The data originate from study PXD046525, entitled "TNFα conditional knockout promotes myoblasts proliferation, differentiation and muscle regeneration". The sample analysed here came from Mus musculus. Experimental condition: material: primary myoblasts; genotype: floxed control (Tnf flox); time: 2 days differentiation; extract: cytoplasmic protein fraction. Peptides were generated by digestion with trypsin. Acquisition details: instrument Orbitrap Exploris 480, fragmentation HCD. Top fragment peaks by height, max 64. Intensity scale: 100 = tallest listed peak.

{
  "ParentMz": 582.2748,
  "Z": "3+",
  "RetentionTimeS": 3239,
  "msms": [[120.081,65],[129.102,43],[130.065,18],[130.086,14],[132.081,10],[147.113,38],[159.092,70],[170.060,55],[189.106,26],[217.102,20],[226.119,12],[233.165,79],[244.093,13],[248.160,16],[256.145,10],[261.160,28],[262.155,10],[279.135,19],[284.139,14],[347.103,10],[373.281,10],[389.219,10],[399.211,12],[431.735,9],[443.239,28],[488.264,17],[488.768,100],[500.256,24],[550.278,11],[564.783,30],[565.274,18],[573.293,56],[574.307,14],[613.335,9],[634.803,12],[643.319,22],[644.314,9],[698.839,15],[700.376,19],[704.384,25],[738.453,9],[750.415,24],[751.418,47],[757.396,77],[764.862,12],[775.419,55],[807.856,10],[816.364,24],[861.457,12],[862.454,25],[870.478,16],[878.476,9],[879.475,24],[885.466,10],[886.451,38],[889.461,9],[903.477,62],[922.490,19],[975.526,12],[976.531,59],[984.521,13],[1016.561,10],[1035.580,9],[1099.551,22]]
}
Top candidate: ICDQWDNLGSLTHSR - 0.99
Formula: C73H113N23O25S; Monoisotopic mass: 1743.7999 Da; Error: +1.5 ppm; Bond coverage: 12 of 14; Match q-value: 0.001; Species: Mus musculus; Residues the ladder does not order: D3-Q4, S14-R15
Peak assignments:
- y2 +SR, 262.16
- y3 +H, 399.21
- y4 +T, 500.26
- y5 +L, 613.34
- y6 +S, 700.38
- y7 +G, 757.40
- y8 +L, 870.48
- y9 +N, 984.52
- y10 +D, 1099.55
- y10²⁺, 550.28
- y11²⁺ +W, 643.32
- y13²⁺ +DQ, 764.86
- y14²⁺ +C, 816.36
- b2 +IC, 217.10
- y11-NH3²⁺, 634.80
- y12-NH3²⁺, 698.84
- y14-NH3²⁺, 807.86
- a2, 189.11
- internal-CDQ, 347.10
- imm W, 159.09